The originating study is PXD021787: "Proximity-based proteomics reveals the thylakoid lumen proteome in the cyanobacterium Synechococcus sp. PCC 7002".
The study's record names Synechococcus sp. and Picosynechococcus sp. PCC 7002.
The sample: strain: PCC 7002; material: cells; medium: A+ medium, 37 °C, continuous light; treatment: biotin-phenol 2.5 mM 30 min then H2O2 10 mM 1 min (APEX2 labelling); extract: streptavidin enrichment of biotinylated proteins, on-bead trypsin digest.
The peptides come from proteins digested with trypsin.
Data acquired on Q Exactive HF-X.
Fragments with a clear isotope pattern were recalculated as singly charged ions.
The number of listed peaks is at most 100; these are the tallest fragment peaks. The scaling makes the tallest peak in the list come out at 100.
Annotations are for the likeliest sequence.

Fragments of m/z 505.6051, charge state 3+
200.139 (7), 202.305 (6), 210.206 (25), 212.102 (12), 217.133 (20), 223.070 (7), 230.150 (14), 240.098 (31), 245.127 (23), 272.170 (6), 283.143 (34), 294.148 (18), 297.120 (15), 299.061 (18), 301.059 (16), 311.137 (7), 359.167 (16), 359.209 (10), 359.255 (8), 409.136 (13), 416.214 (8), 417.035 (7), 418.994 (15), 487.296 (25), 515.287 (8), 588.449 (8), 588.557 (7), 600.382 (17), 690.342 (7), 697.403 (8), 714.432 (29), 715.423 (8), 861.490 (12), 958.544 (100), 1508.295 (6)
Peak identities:
ion	m/z
y8	958.544
b2-18	240.098
y6	714.432
y4	487.296
int PF	245.127
int PF-28	217.133
y5	600.382
b3-18	297.120
y7	861.490
y6-17	697.403
y2	272.170
Candidates, best first:
1. EQGEIPFNIKSPR: confident, 99%
Mods: none; Chemical formula: C67H107N19O21; Monoisotopic mass: 1513.7889 Da; Precursor mass error: +3.0 ppm